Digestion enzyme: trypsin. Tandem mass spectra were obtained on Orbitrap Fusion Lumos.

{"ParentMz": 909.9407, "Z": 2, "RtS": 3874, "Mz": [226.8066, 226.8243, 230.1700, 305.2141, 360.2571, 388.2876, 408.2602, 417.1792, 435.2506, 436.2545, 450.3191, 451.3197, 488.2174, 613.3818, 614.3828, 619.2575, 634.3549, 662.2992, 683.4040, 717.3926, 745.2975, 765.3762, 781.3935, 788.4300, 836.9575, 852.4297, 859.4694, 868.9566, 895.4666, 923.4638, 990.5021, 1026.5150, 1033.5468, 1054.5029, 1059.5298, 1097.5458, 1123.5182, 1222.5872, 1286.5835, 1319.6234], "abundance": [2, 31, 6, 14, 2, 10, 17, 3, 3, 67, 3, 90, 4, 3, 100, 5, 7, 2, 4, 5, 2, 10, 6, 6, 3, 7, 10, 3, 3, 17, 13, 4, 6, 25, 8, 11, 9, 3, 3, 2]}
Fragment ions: y1 +K(+304.21) = 451.3197 | y2 +Y = 614.3828 | y3 +C(+47.98) = 765.3762 | y8 = 1286.5835 | b1 +(+304.21)-M = 436.2545 | b3 +PT = 634.3549 | b4 +M(+15.99) = 781.3935 | b5 +A = 852.4297 | b6 +A = 923.4638 | b7 +M = 1054.5029 | y9-CH4SO = 1319.6234 | b4-CH4SO = 717.3926 | b5-CH4SO = 788.4300 | b6-CH4SO = 859.4694 | b7-CH4SO = 990.5021 | a1 = 408.2602 | a6 = 895.4666 | a7 = 1026.5150 | PTM(+15.99)A internal = 417.1792 | PTM(+15.99)AA internal = 488.2174 | PTM(+15.99)AAM internal = 619.2575 | intact tag = 305.2141
Potential peptides:
#1 (+304.21)-MPTM(+15.99)AAMC(+47.98)YK(+304.21) [0.90]
Elemental formula: C64[13C]14H129N13[15N]4O23S4
Calculated monoisotopic mass: 1817.8681 Da
Error: -0.7 ppm
Cleavages seen: 9 of 9
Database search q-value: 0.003
Precursor neutral mass: 1817.867 Da